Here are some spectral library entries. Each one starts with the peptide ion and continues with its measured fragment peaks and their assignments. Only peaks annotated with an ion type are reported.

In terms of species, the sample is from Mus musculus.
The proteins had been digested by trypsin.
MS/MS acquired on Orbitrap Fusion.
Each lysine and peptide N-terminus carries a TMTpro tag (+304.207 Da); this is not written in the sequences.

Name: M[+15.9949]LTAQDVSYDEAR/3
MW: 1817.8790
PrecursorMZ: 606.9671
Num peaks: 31
136.076 144 Y immonium
158.093 98 y1-17
173.093 81 internal-TA
175.119 322 y1
187.108 162 internal-VS
223.109 124 internal-SY-28
227.067 84 internal-DE-18
229.131 108 y2-17
244.094 177 internal-QD
245.078 108 internal-DE
246.157 444 y2
251.103 87 internal-SY
305.215 106 intact tag
366.131 87 internal-SYD
375.200 490 y3
452.251 709 b1
490.226 166 y4
537.342 130 a2
565.336 365 b2
602.383 96 b3-64
648.372 151 b3-18
653.290 218 y5
666.383 389 b3
737.421 195 b4
740.323 999 y6
839.391 415 y7
865.478 109 b5
954.420 323 y8
980.506 143 b6
1082.480 147 y9
1153.512 119 y10
ID confidence: very high, 99%